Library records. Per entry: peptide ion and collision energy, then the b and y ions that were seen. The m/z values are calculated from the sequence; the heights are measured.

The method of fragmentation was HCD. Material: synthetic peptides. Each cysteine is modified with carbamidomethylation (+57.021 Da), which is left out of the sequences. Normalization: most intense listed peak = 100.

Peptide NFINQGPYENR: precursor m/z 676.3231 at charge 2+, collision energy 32
• 175.119 6.40 = y1
• 262.119 57.62 = b2
• 289.162 17.44 = y2
• 339.664 2.29 = y5^2
• 375.203 35.06 = b3
• 418.204 7.35 = y3
• 432.204 1.08 = y7^2
• 489.246 4.54 = b4
• 581.268 2.57 = y4
• 617.304 3.50 = b5
• 674.326 2.07 = b6
• 678.321 28.42 = y5
• 735.342 80.71 = y6
• 863.401 27.29 = y7
• 977.444 100.00 = y8
• 1090.528 44.68 = y9

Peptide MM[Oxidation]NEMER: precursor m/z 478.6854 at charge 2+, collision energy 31
• 175.119 43.16 = y1
• 279.083 19.31 = b2
• 304.162 13.35 = y2
• 413.165 11.58 = y6^2
• 435.202 21.03 = y3
• 564.245 14.90 = y4
• 678.288 100.00 = y5
• 825.323 38.04 = y6

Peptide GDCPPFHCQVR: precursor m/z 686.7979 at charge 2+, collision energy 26
• 173.056 1.49 = b2
• 175.119 6.02 = y1
• 333.086 14.09 = b3
• 430.139 1.37 = b4
• 472.232 7.76 = y7^2
• 520.758 100.00 = y8^2
• 562.277 8.52 = y4
• 600.774 64.79 = y9^2
• 658.287 1.28 = y10^2
• 674.260 2.80 = b6
• 699.336 11.59 = y5
• 811.319 4.39 = b7
• 846.404 4.42 = y6
• 943.457 29.93 = y7
• 971.350 1.05 = b8
• 1040.509 30.37 = y8
• 1198.477 3.19 = b10